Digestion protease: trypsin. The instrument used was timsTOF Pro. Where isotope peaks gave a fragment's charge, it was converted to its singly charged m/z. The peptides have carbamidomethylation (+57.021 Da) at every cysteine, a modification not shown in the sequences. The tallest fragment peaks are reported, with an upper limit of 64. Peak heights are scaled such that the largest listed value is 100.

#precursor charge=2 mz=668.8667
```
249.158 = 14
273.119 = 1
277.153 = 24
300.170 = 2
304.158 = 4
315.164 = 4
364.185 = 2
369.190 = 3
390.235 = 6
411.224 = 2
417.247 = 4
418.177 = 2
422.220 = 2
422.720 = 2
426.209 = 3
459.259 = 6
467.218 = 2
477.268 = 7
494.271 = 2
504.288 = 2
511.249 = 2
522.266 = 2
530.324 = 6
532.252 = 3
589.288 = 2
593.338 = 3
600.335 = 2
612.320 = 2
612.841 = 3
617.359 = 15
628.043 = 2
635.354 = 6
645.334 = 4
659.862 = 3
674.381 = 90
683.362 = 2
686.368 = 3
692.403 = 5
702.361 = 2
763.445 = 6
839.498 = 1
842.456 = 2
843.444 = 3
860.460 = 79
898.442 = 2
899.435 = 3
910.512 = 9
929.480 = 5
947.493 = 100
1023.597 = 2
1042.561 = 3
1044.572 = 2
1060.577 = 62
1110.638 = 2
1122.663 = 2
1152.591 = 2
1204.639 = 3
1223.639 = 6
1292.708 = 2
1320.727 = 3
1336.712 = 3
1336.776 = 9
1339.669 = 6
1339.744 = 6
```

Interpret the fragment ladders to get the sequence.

The 2+ precursor ion, m/z 668.8667, has neutral mass 1335.719 Da.

y ladder, read from the C-terminal end, beginning with water plus a proton (19.018):
y2 304.158: +285.140 = a gap (could be E + R, or V + W, in either order)
y3 417.247: +113.089 = L/I
y4 530.324: +113.077 = L/I
y5 617.359: +87.035 = S
y6 674.381: +57.022 = G
y7 860.460: +186.079 = W
y8 947.493: +87.033 = S
y9 1060.577: +113.084 = L/I
y10 1223.639: +163.062 = Y
Between the last y ion and the whole peptide (MH+): 113.09 = L/I

Here is the b series, read from the N-terminus and starting from a proton (1.007):
b2 277.153: +276.146 = a gap (could be L/I + Y, in either order)
b3 390.235: +113.082 = L/I
b4 477.268: +87.033 = S

The steps fix LYLSWGSLL[285.140 Da], where a mass stands for residues that they leave open. L stands for leucine or isoleucine, which have the same mass.

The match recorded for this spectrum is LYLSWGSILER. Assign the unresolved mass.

- ER: calculated 285.144, observed 285.140
Calculated mass 1335.719 Da; observed 1335.719 Da.

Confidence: 99%
Peak identities:
- y2+ +ER, 304.158
- y3+ +L, 417.247
- y4+ +I, 530.324
- y5+ +S, 617.359
- y6+ +G, 674.381
- y7+ +W, 860.460
- y8+ +S, 947.493
- y9+ +L, 1060.577
- y10+ +Y, 1223.639
- y10++, 612.320
- b2+ +LY, 277.153
- b3+ +L, 390.235
- b4+ +S, 477.268
- y5-NH3+, 600.335
- y7-H2O+, 842.456
- y7-NH3+, 843.444
- y7-NH3++, 422.220
- y8-H2O+, 929.480
- y9-H2O+, 1042.561
- b4-H2O+, 459.259
- b5-H2O+, 645.334
- b6-H2O+, 702.361
- a2+, 249.158
- precursor-H2O++, 659.862
- precursor+, 1336.712
- int YLS, 364.185